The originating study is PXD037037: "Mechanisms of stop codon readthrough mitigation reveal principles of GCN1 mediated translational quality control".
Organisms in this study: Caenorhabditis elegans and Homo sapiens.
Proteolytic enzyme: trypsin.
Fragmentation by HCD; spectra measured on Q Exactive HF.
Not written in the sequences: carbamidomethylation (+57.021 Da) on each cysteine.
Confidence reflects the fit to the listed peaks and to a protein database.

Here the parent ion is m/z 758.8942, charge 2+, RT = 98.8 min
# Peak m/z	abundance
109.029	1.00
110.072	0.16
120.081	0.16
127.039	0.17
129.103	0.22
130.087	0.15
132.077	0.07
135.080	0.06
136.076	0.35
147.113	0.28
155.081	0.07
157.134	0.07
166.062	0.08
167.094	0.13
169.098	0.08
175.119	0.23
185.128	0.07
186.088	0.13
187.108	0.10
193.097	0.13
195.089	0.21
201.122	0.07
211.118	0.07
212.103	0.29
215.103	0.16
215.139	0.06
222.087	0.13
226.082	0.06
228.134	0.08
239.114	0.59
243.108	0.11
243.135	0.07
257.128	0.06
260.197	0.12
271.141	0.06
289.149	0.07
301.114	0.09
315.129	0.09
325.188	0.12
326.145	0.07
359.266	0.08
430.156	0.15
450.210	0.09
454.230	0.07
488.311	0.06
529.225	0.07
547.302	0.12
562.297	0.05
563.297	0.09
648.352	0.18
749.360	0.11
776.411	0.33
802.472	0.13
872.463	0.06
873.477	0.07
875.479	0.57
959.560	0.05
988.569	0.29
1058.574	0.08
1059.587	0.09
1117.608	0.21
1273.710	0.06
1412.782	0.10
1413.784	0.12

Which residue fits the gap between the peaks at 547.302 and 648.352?
Gap: 101.050 | Match: threonine (T) | Residue mass: 101.048

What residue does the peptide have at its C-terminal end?
Residue: arginine (R).

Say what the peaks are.
y1 +R 175.12; y5 547.30; y6 +T 648.35; y7 +Q 776.41; y8 +V 875.48; y9 +I 988.57; y10 +E 1117.61; b2 +VD 215.10; b5 +GQE 529.23; a2 187.11; int DGQ 301.11; int GQE 315.13; int DGQE 430.16

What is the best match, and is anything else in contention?
VDGQEIVQTGAIMR
Match probability: 99%

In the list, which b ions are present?
b2 and b5.

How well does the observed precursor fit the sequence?
Theoretical m/z 758.8930; mass error +1.5 ppm.

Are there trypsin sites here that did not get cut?
Count: 0.

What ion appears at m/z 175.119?
m/z: 175.119 | Ion: y1 | Description: the last residue (R), charge 1+